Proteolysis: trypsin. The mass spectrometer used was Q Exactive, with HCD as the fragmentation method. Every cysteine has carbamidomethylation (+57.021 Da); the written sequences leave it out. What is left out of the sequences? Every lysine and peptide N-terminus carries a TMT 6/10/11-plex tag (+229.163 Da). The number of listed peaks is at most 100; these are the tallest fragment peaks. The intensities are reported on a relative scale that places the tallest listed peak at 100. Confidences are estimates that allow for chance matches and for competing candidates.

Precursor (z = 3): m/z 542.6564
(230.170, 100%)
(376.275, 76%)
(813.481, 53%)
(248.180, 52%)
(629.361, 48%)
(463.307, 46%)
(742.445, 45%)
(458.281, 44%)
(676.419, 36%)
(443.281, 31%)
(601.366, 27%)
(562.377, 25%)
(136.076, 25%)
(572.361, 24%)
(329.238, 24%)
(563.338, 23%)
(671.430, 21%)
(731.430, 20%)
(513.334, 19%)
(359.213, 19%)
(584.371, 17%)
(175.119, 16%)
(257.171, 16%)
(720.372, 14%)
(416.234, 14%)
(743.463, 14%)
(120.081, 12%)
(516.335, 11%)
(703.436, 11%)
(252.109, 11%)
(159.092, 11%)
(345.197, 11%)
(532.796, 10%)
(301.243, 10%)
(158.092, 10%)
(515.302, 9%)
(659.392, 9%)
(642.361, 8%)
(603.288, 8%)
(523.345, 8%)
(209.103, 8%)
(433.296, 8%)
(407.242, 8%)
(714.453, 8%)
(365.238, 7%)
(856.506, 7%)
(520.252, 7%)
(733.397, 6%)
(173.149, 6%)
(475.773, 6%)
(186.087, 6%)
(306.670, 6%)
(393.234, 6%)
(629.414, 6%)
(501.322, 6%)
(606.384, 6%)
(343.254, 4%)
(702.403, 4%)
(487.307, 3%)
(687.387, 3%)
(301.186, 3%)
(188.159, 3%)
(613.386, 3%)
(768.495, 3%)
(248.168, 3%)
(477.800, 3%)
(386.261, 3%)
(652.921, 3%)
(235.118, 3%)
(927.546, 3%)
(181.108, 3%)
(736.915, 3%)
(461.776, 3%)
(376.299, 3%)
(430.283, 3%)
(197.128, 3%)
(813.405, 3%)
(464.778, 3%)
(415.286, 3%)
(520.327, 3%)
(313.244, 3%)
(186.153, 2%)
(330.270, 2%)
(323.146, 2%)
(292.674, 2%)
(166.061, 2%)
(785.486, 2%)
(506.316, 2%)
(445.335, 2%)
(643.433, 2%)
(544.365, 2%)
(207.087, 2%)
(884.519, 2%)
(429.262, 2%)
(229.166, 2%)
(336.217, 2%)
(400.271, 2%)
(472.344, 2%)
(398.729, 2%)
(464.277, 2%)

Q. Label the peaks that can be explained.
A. 159.09 imm. W, 230.17 tag ion, 301.24 a1, 323.15 int. AHN, 329.24 b1, 376.28 y1, 398.73 y5-NH3^2, 407.24 y5^2, 415.29 a2, 443.28 b2, 463.31 y2, 475.77 b6^2, 532.80 b7^2, 544.37 y3-H2O, 562.38 y3, 601.37 a3, 629.36 b3, 659.39 y4-NH3, 676.42 y4, 714.45 a4, 742.45 b4, 785.49 a5, 813.48 b5, 884.52 y6

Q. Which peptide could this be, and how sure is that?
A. VNWLAHNVSK
Conf.: 99%
Not ruled out: none

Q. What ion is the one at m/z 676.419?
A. Ion y4 is the peak at m/z 676.419: the last 4 residues (NVSK), charge 1+.

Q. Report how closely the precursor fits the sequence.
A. Error +1.1 ppm vs. calculated m/z 542.6558.

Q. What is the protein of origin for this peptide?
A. Phosphatidylinositol 4,5-bisphosphate 3-kinase catalytic subunit delta isoform (PIK3CD, O00329), residues 1031 to 1040.

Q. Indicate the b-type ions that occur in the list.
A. b1, b2, b3, b4, b5, b6 and b7.